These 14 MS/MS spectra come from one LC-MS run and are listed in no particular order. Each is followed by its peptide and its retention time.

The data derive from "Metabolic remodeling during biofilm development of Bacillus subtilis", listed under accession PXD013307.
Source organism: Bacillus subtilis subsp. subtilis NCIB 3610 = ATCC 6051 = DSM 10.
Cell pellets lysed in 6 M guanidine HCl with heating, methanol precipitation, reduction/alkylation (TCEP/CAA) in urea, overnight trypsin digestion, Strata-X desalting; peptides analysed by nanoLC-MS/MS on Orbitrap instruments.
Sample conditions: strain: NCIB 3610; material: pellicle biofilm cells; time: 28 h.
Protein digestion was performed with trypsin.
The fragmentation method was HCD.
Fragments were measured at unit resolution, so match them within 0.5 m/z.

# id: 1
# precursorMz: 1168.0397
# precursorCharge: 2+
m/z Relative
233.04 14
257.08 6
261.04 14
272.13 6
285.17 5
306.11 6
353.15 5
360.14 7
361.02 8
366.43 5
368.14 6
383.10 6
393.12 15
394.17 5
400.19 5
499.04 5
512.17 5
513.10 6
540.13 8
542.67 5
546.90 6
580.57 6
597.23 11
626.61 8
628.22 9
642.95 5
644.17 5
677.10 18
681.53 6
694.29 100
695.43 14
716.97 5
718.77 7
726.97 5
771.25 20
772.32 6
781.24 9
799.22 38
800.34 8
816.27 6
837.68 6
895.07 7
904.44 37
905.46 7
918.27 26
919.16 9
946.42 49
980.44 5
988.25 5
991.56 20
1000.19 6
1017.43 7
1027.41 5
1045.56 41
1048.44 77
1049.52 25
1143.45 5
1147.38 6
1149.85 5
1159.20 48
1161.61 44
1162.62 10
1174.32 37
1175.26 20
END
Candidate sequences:
1. AGTSDDDHFVEIGSPIPGFSMR	99%
Matched peaks: 694.29 y6 | 1048.44 y10 | 946.42 b9 | 1159.20 precursor-H2O++ | 1161.61 y11 | 1045.56 b10 | 799.22 b8 | 904.44 y8 | 1174.32 b11 | 918.27 a9 | 1049.52 y10 isotope | 991.56 y9 | 1175.26 b11 isotope | 771.25 a8 | 393.12 y3 | 597.23 y5 | 1162.62 y11 isotope | 781.24 b8-H2O | 800.34 b8 isotope | 540.13 y4 | 895.07 y16++ | 905.46 y8 isotope | 1017.43 a10 | 306.11 y2 | 644.17 b7-H2O | 394.17 y3 isotope | 1027.41 b10-H2O
Retention time: 51.0 min

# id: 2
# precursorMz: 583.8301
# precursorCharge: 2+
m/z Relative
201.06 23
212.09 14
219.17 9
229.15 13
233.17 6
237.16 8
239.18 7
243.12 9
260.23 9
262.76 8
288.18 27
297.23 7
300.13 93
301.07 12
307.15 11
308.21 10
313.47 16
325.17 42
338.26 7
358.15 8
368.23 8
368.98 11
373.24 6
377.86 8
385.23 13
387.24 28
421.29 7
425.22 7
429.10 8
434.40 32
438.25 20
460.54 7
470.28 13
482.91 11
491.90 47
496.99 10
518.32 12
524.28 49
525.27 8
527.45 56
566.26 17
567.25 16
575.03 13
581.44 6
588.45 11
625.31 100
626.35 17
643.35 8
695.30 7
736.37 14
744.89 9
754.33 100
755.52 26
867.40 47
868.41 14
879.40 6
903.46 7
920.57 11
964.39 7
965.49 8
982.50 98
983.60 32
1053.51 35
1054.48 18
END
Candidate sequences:
1. LADLETHVLR	99%
Matched peaks: 625.31 y5 | 754.33 y6 | 982.50 y8 | 300.13 b3 | 527.45 y9++ | 524.28 y4 | 491.90 y8++ | 867.40 y7 | 1053.51 y9 | 434.40 y7++ | 983.60 y8 isotope | 387.24 y3 | 288.18 y2 | 755.52 y6 isotope | 1054.48 y9 isotope | 626.35 y5 isotope | 868.41 y7 isotope | 736.37 y6-H2O | 575.03 precursor-H2O++ | 385.23 a4 | 525.27 y4 isotope | 643.35 b6 | 377.86 y6++ | 965.49 y8-NH3 | 425.22 y7-H2O++ | 964.39 y8-H2O | 879.40 b8
Retention time: 31.8 min

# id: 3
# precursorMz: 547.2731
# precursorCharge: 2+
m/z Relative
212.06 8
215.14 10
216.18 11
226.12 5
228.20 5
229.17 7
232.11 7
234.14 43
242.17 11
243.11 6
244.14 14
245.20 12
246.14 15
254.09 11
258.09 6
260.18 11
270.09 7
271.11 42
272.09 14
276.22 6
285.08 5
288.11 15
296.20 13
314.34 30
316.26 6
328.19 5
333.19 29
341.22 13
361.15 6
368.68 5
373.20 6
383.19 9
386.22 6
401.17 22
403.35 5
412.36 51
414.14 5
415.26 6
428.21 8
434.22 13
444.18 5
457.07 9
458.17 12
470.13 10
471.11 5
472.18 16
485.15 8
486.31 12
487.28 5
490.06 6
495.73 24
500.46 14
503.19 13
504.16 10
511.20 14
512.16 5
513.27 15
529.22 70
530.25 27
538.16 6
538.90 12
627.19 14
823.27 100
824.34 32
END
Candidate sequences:
1. NGVPVHEEGR	99%
Matched peaks: 823.27 y7 | 412.36 y7++ | 271.11 b3 | 824.34 y7 isotope | 314.34 y5++ | 472.18 y4-H2O | 627.19 y5 | 254.09 b3-NH3 | 215.14 y2-NH3 | 232.11 y2 | 361.15 y3 | 538.16 precursor-H2O++ | 490.06 y4
Retention time: 17.6 min

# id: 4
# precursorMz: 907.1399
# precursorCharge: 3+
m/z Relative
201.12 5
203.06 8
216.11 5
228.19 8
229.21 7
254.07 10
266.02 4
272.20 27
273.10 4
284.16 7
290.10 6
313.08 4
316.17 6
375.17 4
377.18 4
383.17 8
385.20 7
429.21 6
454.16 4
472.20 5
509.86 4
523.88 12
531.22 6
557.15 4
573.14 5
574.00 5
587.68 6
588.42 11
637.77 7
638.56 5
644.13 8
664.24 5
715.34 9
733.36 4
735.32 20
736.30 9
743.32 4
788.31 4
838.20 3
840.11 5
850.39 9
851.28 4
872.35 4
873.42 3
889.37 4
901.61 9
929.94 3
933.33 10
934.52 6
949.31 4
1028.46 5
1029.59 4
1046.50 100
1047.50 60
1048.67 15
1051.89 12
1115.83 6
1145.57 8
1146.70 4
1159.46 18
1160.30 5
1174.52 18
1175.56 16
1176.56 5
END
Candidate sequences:
1. TTSISKDEAIVEATVKPVDASSLSDR	98%
Matched peaks: 1046.50 y10 or b10 | 272.20 y2-H2O or b3-H2O | 735.32 y7 | 1159.46 y22++ | 1174.52 y11 | 1175.56 y11 isotope | 1051.89 y20++ | 523.88 b10++ or y10++ | 933.33 b9 | 736.30 y7 isotope | 850.39 y8 | 203.06 b2 | 1145.57 b11 | 385.20 b4-H2O | 934.52 b9 isotope | 664.24 y6 | 375.17 a4 | 733.36 b7 | 377.18 y3 | 1146.70 b11 isotope | 851.28 y8 isotope
Retention time: 40.9 min

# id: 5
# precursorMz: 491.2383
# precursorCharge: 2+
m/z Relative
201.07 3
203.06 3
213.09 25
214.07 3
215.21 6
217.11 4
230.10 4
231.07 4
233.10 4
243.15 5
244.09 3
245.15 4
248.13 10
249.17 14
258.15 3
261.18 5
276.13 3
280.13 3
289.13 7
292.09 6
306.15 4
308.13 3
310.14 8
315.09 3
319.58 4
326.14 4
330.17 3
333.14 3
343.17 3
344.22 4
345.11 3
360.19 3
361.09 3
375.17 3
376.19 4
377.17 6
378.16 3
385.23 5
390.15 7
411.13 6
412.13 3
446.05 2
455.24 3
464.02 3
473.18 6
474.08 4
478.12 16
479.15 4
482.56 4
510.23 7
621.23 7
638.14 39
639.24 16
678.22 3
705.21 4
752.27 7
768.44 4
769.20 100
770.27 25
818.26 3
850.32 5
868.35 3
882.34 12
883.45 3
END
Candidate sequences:
1. VIMC[Carbamidomethyl]TAMR	99%
Matched peaks: 769.20 y6 | 638.14 y5 | 770.27 y6 isotope | 213.09 b2 | 639.24 y5 isotope | 478.12 y4 | 882.34 y7 | 752.27 y6-NH3 | 621.23 y5-NH3 | 377.17 y3 | 344.22 b3 | 326.14 b3-H2O | 479.15 y4 isotope | 306.15 y2 | 883.45 y7 isotope
Retention time: 27.7 min

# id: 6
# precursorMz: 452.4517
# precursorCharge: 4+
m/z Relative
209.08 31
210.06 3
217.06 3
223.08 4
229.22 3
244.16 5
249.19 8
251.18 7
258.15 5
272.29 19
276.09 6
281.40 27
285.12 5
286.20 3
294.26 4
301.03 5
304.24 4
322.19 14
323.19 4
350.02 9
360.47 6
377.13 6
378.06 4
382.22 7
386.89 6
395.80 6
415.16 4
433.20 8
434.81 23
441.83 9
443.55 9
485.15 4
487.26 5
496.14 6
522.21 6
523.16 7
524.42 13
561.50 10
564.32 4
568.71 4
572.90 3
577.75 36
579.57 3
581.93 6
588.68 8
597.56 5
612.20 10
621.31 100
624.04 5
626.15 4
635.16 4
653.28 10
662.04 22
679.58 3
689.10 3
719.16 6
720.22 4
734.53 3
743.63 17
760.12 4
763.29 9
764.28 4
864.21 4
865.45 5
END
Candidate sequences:
1. AHLYC[Carbamidomethyl]DFHSDEREK	99%
Matched peaks: 209.08 b2 | 281.40 y4++ | 662.04 y10++ | 743.63 y11++ | 322.19 b3 | 524.42 y8++ | 561.50 y4 | 350.02 y8+++ | 441.83 y10+++ or y7-H2O++ | 763.29 y6 | 581.93 y9++ | 276.09 y2 | 258.15 y2-H2O | 485.15 b4 | 764.28 y6 isotope | 294.26 a3
Retention time: 20.9 min

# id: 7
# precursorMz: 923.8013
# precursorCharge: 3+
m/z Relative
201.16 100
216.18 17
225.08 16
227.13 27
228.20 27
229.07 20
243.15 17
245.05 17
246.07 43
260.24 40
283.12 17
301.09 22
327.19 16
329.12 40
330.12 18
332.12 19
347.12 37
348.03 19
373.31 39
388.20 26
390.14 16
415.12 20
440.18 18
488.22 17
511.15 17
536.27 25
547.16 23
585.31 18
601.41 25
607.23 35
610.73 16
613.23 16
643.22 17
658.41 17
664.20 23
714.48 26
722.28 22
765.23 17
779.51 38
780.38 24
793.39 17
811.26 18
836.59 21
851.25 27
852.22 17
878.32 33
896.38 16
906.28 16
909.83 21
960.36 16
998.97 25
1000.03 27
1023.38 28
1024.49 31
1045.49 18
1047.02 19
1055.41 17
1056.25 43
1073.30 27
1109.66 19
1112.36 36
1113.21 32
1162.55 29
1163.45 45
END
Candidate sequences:
1. SIMNTLNFLESHYPVTAEDAYLLK	99%
Matched peaks: 201.16 b2 | 1163.45 b10 | 260.24 y2 | 373.31 y3 | 1112.36 y19++ | 607.23 y5 | 1024.49 b18++ | 1162.55 y20++ | 1023.38 y9 | 851.25 y7 | 536.27 y4 | 547.16 b5 | 722.28 y6 | 332.12 b3 | 243.15 y2-NH3 | 643.22 b6-NH3 | 1055.41 y18++ | 852.22 y7 isotope | 960.36 b17++
Retention time: 61.9 min

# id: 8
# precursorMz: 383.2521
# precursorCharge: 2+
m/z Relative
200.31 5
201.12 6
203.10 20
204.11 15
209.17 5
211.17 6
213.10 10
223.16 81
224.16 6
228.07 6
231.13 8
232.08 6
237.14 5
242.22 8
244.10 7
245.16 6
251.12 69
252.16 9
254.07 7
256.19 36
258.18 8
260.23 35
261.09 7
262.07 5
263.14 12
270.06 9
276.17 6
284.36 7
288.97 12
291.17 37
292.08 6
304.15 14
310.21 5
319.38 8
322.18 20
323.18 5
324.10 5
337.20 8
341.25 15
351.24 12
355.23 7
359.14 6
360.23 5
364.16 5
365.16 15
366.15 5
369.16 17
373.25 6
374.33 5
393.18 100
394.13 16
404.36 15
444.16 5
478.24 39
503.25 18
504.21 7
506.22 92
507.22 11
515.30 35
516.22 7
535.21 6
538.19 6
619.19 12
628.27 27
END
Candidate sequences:
1. HIAAIIK	99%
Matched peaks: 393.18 b4 | 506.22 b5 | 223.16 a2 | 251.12 b2 | 260.23 y2 | 515.30 y5 | 628.27 y6 | 322.18 b3 | 394.13 b4 isotope | 365.16 a4 | 304.15 b3-H2O | 507.22 b5 isotope | 355.23 y3-H2O | 516.22 y5 isotope | 373.25 y3
Retention time: 24.2 min

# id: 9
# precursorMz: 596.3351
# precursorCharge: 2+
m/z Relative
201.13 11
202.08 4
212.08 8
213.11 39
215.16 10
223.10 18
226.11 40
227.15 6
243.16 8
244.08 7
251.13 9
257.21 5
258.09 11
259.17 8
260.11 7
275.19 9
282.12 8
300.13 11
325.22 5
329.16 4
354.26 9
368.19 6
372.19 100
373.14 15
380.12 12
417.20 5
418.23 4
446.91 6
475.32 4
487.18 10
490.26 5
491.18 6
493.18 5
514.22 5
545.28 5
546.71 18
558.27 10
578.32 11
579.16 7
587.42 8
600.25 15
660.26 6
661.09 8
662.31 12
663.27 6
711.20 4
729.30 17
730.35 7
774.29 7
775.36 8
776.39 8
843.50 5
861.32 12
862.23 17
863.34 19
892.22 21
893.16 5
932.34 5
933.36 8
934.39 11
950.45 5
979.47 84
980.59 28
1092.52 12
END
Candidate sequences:
1. VLSYELDPKK	99%
Matched peaks: 372.19 y3 | 979.47 y8 | 213.11 b2 | 980.59 y8 isotope | 546.71 y9++ | 729.30 y6 | 373.14 y3 isotope | 600.25 y5 | 1092.52 y9 | 258.09 y2-NH3 | 300.13 b3 | 487.18 y4 | 354.26 y3-H2O | 275.19 y2 | 282.12 b3-H2O | 587.42 precursor-H2O++ | 730.35 y6 isotope | 446.91 y7++ | 490.26 y8++ | 257.21 y2-H2O
Retention time: 28.2 min

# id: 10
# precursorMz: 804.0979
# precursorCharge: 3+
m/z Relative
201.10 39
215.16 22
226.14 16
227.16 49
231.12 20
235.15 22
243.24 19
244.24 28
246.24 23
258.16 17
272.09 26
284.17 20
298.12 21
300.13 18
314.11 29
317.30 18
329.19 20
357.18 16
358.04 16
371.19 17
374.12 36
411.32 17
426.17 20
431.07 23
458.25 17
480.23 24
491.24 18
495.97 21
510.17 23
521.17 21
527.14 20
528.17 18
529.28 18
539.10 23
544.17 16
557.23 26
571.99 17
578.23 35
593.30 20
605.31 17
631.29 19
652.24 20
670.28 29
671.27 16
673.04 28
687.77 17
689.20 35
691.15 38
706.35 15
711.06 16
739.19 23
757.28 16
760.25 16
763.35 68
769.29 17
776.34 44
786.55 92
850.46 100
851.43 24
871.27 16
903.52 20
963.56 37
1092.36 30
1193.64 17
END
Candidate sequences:
1. AEIGSVLSPSEFTEISGLLYAVK	99%
Matched peaks: 850.46 y8 | 763.35 y7 | 201.10 b2 | 963.56 y9 | 670.28 b7 | 314.11 b3 | 557.23 b6 | 851.43 y8 isotope | 480.23 y4 | 246.24 y2 | 593.30 y5 | 300.13 y3-NH3 | 529.28 a6 | 317.30 y3 | 458.25 b5 | 371.19 b4 | 1193.64 y11 | 757.28 b8 | 671.27 b7 isotope | 706.35 y6
Retention time: 69.6 min

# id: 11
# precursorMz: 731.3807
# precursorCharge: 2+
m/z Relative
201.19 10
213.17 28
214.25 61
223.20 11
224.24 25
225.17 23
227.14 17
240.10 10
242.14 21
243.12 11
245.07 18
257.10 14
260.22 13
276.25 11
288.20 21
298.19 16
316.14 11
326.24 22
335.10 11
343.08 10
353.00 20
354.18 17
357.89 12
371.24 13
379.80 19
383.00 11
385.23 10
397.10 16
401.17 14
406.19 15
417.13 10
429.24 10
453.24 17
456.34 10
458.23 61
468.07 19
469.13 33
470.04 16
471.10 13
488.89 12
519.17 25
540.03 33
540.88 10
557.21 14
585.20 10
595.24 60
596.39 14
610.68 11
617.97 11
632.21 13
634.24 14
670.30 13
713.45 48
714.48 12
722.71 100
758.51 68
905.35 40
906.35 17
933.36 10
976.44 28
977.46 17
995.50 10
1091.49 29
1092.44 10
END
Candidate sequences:
1. QLEDAFYHGLLR	99%
Matched peaks: 722.71 precursor-H2O++ | 758.51 y6 | 458.23 y4 | 214.25 a2 | 595.24 y5 | 905.35 y7 | 540.03 b5-NH3 | 469.13 b4-NH3 | 1091.49 y9 | 976.44 y8 | 288.20 y2 | 242.14 b2 | 353.00 b3-H2O | 468.07 b4-H2O | 379.80 y6++ | 906.35 y7 isotope | 453.24 y7++ | 977.46 y8 isotope | 596.39 y5 isotope | 401.17 y3 | 557.21 b5 | 371.24 b3 | 488.89 y8++ | 1092.44 y9 isotope | 540.88 b5-NH3 isotope | 343.08 a3
Retention time: 42.9 min

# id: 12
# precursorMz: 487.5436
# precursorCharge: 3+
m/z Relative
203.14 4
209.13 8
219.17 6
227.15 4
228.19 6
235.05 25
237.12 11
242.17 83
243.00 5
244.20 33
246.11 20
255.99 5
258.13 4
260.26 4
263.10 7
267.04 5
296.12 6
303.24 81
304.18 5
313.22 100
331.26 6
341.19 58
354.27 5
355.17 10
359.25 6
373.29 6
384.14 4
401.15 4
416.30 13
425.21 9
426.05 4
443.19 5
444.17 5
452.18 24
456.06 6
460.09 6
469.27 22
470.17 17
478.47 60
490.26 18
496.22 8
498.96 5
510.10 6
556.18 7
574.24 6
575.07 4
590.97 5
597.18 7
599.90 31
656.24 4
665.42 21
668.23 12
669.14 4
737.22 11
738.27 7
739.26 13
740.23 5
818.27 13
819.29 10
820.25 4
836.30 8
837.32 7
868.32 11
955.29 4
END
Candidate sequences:
1. MMSDQEAASHEPK	99%
Matched peaks: 244.20 y2 | 599.90 y11++ | 235.05 a2 | 665.42 y12++ | 739.26 y7 | 668.23 y6 | 868.32 y8 | 355.17 y3-H2O | 556.18 y10++ | 597.18 y5 | 263.10 b2 | 510.10 y4 | 740.23 y7 isotope | 669.14 y6 isotope
Retention time: 18.7 min

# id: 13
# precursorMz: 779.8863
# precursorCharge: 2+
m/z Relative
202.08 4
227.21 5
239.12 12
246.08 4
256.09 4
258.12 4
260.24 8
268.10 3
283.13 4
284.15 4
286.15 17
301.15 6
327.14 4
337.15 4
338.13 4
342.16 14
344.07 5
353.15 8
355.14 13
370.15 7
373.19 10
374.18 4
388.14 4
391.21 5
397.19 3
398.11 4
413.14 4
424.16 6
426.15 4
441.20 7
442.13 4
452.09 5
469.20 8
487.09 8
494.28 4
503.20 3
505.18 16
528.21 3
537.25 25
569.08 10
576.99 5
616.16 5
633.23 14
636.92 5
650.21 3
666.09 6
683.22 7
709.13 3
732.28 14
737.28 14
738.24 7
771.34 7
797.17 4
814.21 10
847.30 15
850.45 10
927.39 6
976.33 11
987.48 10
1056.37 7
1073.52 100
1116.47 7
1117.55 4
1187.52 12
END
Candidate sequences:
1. NGDGVEHLSFSIQR	99%
Matched peaks: 286.15 y2-NH3 | 737.28 y6 | 633.23 y5-NH3 | 355.14 b7++ | 850.45 y7 | 987.48 y8 | 1116.47 y9 | 1056.37 b10 | 738.24 y6 isotope | 636.92 y11++ | 344.07 b4 | 426.15 b5-NH3 | 1117.55 y9 isotope | 327.14 b4-NH3 | 398.11 y3-H2O | 494.28 y8++ | 709.13 b7 | 503.20 y4 | 650.21 y5
Retention time: 35.7 min

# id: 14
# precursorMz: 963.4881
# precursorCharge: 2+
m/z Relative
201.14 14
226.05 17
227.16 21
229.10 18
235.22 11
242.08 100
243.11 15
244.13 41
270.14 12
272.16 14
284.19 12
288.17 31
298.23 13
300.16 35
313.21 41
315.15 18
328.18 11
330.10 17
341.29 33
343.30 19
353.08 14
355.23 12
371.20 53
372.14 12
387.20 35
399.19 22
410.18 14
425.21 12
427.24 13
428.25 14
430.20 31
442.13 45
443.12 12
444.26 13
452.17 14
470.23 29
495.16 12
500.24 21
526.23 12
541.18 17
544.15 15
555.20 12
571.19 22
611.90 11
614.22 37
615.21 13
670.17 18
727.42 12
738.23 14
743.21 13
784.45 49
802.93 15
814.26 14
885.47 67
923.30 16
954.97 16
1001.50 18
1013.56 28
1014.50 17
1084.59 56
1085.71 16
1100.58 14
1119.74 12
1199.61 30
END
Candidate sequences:
1. ILNSLEGYIDTYNPWK	98%
Matched peaks: 313.21 a3 | 341.29 b3 | 430.20 y3 | 1199.61 y9 | 227.16 b2 | 315.15 y2-H2O | 670.17 b6 | 541.18 b5 | 923.30 y7 | 544.15 y4 | 1100.58 b10-H2O | 428.25 b4 | 410.18 b4-H2O | 727.42 b7 | 526.23 y4-H2O
Retention time: 58.3 min